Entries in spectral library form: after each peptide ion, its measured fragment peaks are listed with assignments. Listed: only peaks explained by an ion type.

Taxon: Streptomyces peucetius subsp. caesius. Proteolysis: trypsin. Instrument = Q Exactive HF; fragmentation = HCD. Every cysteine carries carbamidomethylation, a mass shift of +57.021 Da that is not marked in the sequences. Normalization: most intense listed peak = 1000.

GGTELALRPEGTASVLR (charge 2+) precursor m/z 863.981
Mz:158.093 | ab:162 | annotation:y1-NH3
Mz:175.119 | ab:942 | annotation:y1
Mz:198.088 | ab:100 | annotation:b3-H2O
Mz:215.139 | ab:77 | annotation:internal EL-CO
Mz:243.135 | ab:121 | annotation:internal EL
Mz:271.178 | ab:235 | annotation:y2-NH3
Mz:327.129 | ab:201 | annotation:b4-H2O
Mz:345.141 | ab:102 | annotation:b4
Mz:430.232 | ab:80 | annotation:a5
Mz:440.216 | ab:133 | annotation:b5-H2O
Mz:458.225 | ab:68 | annotation:b5
Mz:501.263 | ab:64 | annotation:a6
Mz:511.252 | ab:155 | annotation:b6-H2O
Mz:529.262 | ab:146 | annotation:b6
Mz:661.844 | ab:65 | annotation:b14-H2O^2
Mz:691.909 | ab:376 | annotation:y13^2
Mz:703.413 | ab:391 | annotation:y7
Mz:781.419 | ab:103 | annotation:b8-NH3
Mz:798.453 | ab:291 | annotation:b8
Mz:854.970 | ab:386 | annotation:p-H2O^2
Mz:855.470 | ab:563 | annotation:p-NH3^2
Mz:929.504 | ab:1000 | annotation:y9
Mz:1024.546 | ab:248 | annotation:b10
Mz:1068.586 | ab:236 | annotation:y10-NH3
Mz:1181.669 | ab:188 | annotation:y11-NH3
Mz:1252.698 | ab:231 | annotation:y12-NH3
Mz:1322.659 | ab:63 | annotation:b14-H2O
Mz:1340.684 | ab:98 | annotation:b14
Mz:1439.744 | ab:183 | annotation:b15
Mz:1524.831 | ab:151 | annotation:a16
Mz:1552.829 | ab:213 | annotation:b16
Mz:1553.839 | ab:220 | annotation:b16 M+1
Chance of being right: 0.99